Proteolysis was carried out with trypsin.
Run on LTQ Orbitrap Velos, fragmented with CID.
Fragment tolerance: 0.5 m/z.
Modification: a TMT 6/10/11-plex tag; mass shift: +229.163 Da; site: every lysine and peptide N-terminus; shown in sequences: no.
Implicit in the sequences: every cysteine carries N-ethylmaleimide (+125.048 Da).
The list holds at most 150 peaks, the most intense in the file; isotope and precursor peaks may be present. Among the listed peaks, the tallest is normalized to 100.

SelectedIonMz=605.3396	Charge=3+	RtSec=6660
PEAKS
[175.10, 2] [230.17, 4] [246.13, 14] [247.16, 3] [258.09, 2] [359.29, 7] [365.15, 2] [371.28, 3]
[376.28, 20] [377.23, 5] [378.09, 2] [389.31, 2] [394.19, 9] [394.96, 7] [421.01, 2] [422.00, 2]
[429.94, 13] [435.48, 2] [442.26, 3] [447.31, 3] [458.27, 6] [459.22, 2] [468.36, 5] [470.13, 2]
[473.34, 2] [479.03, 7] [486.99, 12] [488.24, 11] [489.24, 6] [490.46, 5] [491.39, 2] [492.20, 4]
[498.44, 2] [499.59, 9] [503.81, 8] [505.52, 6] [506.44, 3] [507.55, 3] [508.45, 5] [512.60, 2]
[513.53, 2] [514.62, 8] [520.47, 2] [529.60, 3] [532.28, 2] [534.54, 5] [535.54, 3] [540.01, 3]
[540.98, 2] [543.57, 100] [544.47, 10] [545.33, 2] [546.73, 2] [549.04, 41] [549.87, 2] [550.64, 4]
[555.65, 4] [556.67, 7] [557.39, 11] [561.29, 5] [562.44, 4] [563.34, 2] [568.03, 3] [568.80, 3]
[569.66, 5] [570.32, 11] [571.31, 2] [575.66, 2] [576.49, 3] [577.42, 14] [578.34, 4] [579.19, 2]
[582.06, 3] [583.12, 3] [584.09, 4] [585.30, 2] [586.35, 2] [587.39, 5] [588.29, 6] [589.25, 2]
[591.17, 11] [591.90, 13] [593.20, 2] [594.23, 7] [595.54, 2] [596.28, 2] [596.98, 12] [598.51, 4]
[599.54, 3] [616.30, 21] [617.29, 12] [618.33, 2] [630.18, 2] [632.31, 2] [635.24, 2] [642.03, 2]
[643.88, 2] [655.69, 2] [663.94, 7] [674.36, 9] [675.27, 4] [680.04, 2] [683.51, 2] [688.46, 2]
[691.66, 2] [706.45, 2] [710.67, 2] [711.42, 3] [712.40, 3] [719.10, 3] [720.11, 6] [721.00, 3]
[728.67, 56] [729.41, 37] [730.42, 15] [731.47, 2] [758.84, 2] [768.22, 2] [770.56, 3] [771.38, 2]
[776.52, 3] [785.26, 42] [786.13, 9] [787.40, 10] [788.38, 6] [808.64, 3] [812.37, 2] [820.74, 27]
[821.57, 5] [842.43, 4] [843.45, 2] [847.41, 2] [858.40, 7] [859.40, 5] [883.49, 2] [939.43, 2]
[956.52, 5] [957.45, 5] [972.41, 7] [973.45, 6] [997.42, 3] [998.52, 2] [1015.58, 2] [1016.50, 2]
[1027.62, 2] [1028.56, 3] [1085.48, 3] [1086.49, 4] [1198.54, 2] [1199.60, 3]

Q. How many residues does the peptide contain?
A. Peptide length = 16 residues.

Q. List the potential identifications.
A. TGGGDGLANLLQELAR 0.99

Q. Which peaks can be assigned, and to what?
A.
- 543.57: b10 2+
- 728.67: b13 2+
- 785.26: b14 2+
- 729.41: y6
- 820.74: b15 2+
- 616.30: y5
- 730.42: y6 M+1
- 246.13: y2
- 429.94: b8 2+
- 486.99: b9 2+
- 488.24: y4
- 787.40: b7
- 674.36: b6
- 394.19: b7 2+
- 972.41: b9
- 359.29: y3
- 858.40: b8
- 788.38: b7 M+1
- 956.52: y8
- 675.27: b6 M+1
- 842.43: y7
- 712.40: y6-NH3
- 1085.48: b10
- 711.42: y6-H2O
- 843.45: y7 M+1
- 1027.62: y9
- 175.10: y1

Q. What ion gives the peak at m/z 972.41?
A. m/z 972.41 is assigned as b9, that is, the first 9 residues (TGGGDGLAN), charge 1+.

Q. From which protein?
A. AP-5 complex subunit beta-1 (Ap5b1, Q3TAP4), residues 584 to 599.